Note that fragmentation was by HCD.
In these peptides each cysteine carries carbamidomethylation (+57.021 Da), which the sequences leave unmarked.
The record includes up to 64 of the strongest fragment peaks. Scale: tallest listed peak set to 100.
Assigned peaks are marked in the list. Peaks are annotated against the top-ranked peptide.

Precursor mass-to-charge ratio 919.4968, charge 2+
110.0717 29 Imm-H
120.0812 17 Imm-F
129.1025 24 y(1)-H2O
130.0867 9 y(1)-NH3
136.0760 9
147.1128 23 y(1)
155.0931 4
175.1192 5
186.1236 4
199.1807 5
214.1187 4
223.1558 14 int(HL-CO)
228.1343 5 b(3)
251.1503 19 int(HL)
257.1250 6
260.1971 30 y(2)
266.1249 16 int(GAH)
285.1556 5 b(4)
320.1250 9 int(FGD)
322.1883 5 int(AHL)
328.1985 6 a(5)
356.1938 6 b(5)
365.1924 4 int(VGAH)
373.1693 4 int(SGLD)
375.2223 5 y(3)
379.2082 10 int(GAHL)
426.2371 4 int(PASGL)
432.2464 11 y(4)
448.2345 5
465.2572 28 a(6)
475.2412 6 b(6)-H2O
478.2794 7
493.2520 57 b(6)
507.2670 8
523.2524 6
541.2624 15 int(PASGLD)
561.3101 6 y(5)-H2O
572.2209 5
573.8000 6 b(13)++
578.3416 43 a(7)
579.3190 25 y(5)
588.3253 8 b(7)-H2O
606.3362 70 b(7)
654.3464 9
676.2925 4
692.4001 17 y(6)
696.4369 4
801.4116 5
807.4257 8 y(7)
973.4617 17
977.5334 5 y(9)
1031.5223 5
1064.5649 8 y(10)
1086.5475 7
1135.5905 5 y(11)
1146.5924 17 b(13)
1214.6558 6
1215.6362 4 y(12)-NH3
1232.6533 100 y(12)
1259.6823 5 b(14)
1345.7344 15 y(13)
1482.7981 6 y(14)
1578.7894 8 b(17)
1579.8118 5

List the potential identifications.
GAVGAHLPASGLDIFGDLK
Match probability: 0.99

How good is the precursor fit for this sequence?
Taking 919.4940 as the calculated m/z, the error equals +3.1 ppm.

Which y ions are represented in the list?
y1, y2, y3, y4, y5, y6, y7, y9, y10, y11, y12, y13 and y14.

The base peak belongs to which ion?
m/z 1232.6533 is labelled y(12), which refers to the last 12 residues (PASGLDIFGDLK), charge 1+.